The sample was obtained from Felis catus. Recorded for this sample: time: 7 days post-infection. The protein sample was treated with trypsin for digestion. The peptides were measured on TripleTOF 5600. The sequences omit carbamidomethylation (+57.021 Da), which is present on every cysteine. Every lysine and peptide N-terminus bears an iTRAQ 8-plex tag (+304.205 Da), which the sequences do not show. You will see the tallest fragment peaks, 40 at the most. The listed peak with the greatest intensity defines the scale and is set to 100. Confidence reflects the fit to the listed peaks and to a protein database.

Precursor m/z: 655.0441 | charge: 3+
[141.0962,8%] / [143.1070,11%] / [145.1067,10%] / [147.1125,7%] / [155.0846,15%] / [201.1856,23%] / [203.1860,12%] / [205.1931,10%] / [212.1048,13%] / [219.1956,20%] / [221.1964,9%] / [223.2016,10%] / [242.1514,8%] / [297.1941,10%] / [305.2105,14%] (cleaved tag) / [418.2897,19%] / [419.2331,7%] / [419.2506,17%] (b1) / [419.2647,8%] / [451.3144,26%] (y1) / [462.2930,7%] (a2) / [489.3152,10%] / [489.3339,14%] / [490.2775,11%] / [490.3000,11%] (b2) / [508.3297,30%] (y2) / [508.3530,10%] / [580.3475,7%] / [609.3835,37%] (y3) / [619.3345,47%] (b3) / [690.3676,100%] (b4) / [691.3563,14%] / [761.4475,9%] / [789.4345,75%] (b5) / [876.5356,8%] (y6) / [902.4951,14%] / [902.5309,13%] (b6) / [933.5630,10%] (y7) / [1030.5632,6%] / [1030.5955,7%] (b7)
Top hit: NAEAVLQGPGLTGK
ID confidence: 99%
Modifications: only the fixed ones; Precursor mass error: -13.0 ppm; Backbone bonds with an ion: 11 of 13; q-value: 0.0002; Neutral mass: 1962.110 Da